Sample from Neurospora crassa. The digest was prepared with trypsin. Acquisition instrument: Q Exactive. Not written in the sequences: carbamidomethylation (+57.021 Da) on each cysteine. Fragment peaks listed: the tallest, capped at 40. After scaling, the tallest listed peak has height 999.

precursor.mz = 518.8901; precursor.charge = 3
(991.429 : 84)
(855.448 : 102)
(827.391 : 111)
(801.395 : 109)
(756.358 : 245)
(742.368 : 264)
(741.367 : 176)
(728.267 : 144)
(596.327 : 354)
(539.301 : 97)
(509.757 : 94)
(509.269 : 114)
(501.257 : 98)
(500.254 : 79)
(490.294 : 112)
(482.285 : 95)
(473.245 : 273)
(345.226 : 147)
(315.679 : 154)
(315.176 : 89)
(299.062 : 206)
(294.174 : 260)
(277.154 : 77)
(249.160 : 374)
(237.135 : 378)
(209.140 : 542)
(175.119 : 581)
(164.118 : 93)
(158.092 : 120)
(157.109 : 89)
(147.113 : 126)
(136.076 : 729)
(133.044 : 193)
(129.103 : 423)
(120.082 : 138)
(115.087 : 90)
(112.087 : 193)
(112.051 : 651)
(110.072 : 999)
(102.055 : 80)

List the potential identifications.
HVDTCDACGGHGIR
Chance of being right: 0.99
Alternative assignments: n/a

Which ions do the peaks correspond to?
immonium H	110.072
immonium R-NH3	112.087
immonium C(cam)	133.044
y(1)-H2O	157.109
y(1)-NH3	158.092
y(1)	175.119
a(2)	209.140
b(2)	237.135
y(3)	345.226
y(4)	482.285
y(5)	539.301
y(6)	596.327
b(6)	728.267
y(7)	756.358
y(8)	827.391